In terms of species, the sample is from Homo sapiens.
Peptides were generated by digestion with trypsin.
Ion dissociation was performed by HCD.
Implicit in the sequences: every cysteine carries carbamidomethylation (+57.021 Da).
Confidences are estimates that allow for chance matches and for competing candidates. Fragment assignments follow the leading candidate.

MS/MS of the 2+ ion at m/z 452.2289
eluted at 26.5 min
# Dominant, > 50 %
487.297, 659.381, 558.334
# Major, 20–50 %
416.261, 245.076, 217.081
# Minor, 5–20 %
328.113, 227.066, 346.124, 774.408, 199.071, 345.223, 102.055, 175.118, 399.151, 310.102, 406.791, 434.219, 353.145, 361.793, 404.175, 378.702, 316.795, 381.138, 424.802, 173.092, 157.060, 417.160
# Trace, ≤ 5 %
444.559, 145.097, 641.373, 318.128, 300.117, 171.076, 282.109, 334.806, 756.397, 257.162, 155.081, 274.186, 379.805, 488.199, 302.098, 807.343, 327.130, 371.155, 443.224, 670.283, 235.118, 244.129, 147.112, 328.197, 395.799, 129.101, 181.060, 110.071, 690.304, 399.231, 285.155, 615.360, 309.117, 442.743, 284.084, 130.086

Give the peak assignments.
y1 175.118 | y2 274.186 | y3 345.223 | y4 416.261 | y5 487.297 | y6 558.334 | y7 659.381 | y8 774.408 | b2 245.076 | b3 346.124 | b4 417.160 | b5 488.199 | y2-NH3 257.162 | y3-NH3 328.197 | y4-NH3 399.231 | y7-H2O 641.373 | y8-H2O 756.397 | y8-H2O++ 378.702 | b2-H2O 227.066 | b3-H2O 328.113 | b4-H2O 399.151 | a1 102.055 | a2 217.081 | a3 318.128 | precursor-H2O++ 443.224 | TA-CO internal 145.097 | TA-H2O internal 155.081 | TA internal 173.092 | TAA internal 244.129 | AAAA internal 285.155

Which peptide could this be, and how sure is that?
#1 (+42.01)-SDTAAAAVR	99%

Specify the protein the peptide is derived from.
Ubiquitin-like modifier-activating enzyme 1 (UBA1, P22314), residues 529 to 537.

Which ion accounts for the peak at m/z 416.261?
That's y4 at m/z 416.261, in other words the last 4 residues (AAVR), charge 1+.

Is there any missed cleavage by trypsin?
No site was missed.